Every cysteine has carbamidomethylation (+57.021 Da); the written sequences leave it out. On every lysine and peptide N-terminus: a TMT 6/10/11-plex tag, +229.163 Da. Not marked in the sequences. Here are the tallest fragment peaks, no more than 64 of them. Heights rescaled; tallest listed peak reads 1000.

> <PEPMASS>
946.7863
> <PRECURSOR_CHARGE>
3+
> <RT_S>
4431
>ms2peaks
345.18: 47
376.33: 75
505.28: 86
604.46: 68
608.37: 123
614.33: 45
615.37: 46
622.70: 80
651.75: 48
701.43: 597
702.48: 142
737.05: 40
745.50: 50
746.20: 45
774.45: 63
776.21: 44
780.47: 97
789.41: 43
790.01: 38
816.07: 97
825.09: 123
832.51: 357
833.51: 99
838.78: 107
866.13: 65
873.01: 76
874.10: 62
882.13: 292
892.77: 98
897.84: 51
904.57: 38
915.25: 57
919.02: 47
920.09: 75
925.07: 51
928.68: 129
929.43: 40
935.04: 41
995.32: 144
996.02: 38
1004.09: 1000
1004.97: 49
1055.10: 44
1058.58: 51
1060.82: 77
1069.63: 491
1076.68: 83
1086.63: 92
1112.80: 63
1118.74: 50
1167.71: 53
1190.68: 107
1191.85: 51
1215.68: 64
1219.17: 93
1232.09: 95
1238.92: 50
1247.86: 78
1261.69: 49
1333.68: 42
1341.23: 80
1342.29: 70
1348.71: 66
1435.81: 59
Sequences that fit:
  DRNENEVESTSSANEDMPVEK (prob. 99%)
Molecular formula: C109[13C]8H190N30[15N]2O47S
Calculated mass: 2837.3391 Da
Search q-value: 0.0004
Protein: Retinoic acid receptor RXR-alpha (Rxra, P28700)
Position in protein: 219-239
Protein's organism: Mus musculus
Order not shown by the fragments: R2-N3, E4-V7, S9-T10, E15-D16
Annotation: 1004.09 b16++ | 701.43 y4+ | 1069.63 b17++ | 832.51 y5+ | 882.13 b14++ | 825.09 b13++ | 608.37 b8++ | 1190.68 y8+ | 833.51 y5+ isotope | 780.47 b12-H2O++ | 816.07 b13-H2O++ | 1232.09 b20++ | 1086.63 b7+ | 505.28 y2+ | 1076.68 y7+ | 1247.86 y20++ | 376.33 y1+ | 604.46 y3+ | 1348.71 y10+ | 1215.68 b8+ | 1112.80 y18++ | 1435.81 y11+ | 1167.71 b19++ | 1191.85 y8+ isotope | 1261.69 y9+ | 345.18 b1+ | 615.37 b3+ | 789.41 b12++

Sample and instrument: Sample organism: Mus musculus. Peptides were produced with trypsin as the protease. Acquisition: CID on Orbitrap Fusion Lumos. The fragment scans are low resolution (about ±0.5 m/z).